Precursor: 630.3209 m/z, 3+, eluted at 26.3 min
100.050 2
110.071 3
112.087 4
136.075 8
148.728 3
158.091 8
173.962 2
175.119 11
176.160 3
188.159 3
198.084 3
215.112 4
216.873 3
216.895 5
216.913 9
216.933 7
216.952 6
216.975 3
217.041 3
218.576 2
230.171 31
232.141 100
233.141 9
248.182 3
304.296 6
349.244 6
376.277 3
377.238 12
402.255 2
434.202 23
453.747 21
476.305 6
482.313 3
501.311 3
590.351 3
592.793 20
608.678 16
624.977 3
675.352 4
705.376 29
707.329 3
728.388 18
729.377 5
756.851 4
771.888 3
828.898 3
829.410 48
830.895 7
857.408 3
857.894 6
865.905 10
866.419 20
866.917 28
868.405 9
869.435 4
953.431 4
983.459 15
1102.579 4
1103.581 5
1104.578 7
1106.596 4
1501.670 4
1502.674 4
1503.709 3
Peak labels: 232.141 is y_2, 829.410 is b_10^2+, 230.171 is cleaved tag, 705.376 is b_4, 434.202 is y_4, 453.747 is y_6^2+, 592.793 is y_8^2+, 728.388 is b_8^2+, 983.459 is b_6, 377.238 is b_1, 175.119 is y_1, 158.091 is y_1-NH3, 136.075 is immonium Y, 349.244 is a_1, 476.305 is b_2, 112.087 is immonium R-NH3, 675.352 is DK[TMT6plex]DS internal, 756.851 is y_11^2+, 215.112 is y_2-NH3, 590.351 is b_3, 771.888 is b_9^2+, 707.329 is y_10^2+
Interpretation: [TMT6plex]-FVNDYDK[TMT6plex]DSDGR
Reliability: 99%
PTMs: a TMT 6/10/11-plex tag on the N-terminus and a TMT 6/10/11-plex tag on K7 | Elemental formula: C76[13C]8H127N19[15N]2O28 | Calculated monoisotopic mass: 1887.9369 Da | Intensity explained: 62% | Backbone bonds with an ion: 9 of 11 | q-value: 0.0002 | Protein match: Reticulocalbin-2 (Rcn2, Q62703) | Protein positions: 238-249 | Observed mass: 1887.941 Da | Order taken from the database: Y5-D6, K7-D8

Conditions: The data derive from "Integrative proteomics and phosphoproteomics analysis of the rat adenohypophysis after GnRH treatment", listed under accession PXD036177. Sample species: Rattus norvegicus. Recorded for this sample: material: adenohypophysis; multiplexed conditions: negative control and GnRH (gonadorelin) treated. The enzyme used for digestion was trypsin. The measurements used Q Exactive HF as the mass spectrometer and HCD for fragmentation.